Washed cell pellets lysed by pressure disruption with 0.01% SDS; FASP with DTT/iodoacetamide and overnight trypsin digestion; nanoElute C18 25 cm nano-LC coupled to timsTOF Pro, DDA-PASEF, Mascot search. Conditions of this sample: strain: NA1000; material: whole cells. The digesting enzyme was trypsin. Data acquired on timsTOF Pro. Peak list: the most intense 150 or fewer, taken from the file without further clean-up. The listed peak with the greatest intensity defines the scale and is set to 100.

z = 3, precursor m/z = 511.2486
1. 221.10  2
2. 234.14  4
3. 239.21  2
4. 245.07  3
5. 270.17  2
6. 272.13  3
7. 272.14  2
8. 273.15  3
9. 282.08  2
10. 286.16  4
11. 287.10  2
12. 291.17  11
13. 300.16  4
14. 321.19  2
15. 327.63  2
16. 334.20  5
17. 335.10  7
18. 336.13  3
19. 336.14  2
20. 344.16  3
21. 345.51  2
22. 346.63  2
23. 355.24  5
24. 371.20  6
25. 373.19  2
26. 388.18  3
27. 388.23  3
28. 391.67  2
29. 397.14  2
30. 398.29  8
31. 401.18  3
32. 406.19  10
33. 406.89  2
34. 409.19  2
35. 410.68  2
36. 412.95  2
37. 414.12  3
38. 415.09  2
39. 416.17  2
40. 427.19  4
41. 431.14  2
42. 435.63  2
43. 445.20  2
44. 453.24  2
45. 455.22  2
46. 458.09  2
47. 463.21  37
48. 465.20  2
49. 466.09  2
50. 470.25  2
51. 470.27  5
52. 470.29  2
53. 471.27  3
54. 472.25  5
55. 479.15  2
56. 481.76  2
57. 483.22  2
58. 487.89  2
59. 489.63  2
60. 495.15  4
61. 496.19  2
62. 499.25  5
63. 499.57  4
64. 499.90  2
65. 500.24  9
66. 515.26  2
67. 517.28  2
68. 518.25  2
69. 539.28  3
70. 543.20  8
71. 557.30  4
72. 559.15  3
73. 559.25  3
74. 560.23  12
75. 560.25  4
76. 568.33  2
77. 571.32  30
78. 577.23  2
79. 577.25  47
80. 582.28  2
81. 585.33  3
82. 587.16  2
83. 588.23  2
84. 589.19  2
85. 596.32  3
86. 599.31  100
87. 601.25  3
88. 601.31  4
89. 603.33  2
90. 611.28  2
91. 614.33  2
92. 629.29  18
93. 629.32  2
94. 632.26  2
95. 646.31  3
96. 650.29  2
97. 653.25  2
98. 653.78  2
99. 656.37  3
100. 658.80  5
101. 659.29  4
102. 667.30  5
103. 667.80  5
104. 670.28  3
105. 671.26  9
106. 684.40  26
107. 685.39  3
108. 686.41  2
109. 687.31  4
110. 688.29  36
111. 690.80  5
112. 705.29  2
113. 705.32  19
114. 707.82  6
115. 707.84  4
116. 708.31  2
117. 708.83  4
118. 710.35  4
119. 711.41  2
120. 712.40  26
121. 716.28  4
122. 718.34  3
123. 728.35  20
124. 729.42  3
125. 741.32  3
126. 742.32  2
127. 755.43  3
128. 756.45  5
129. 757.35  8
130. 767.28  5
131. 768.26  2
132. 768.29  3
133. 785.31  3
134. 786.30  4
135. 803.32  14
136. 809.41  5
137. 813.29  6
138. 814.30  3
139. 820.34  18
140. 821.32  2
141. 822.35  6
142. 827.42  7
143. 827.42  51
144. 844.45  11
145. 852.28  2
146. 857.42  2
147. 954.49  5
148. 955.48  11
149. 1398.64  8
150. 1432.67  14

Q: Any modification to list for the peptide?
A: Nope.

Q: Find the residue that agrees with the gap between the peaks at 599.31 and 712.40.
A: Between the peaks lies a gap of 113.09, matching leucine or isoleucine (L/I), for which the residue mass is 113.08.

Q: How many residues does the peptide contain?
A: 14 residues in total.

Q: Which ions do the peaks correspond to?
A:
  234.14 y2
  291.17 y3
  406.19 y4
  463.21 y5
  577.25 y6
  705.32 y7
  820.34 y8
  410.68 y8^2
  667.30 y12^2
  1432.67 y13
  355.24 b3
  470.27 b4
  599.31 b5
  300.16 b5^2
  712.40 b6
  827.42 b7
  955.48 b8
  273.15 y3-H2O
  388.18 y4-H2O
  445.20 y5-H2O
  559.25 y6-H2O
  560.23 y6-NH3
  687.31 y7-H2O
  688.29 y7-NH3
  344.16 y7-H2O^2
  803.32 y8-NH3
  658.80 y12-NH3^2
  707.84 y13-H2O^2
  708.31 y13-NH3^2
  453.24 b4-NH3
  582.28 b5-NH3
  809.41 b7-H2O
  571.32 a5
  684.40 a6
  245.07 int. DE
  287.10 int. NGD
  371.20 int. VRD
  401.18 int. RDE
  471.27 b4 13C
  667.80 y12^2 13C

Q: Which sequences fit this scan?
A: VVRDELDQNGDGSK
Posterior probability: 99%

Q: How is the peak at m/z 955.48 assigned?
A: Peak m/z 955.48 -> b8: the first 8 residues (VVRDELDQ), charge 1+.

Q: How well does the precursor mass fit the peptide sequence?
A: m/z calculated: 511.2497. Resulting error: -2.2 ppm.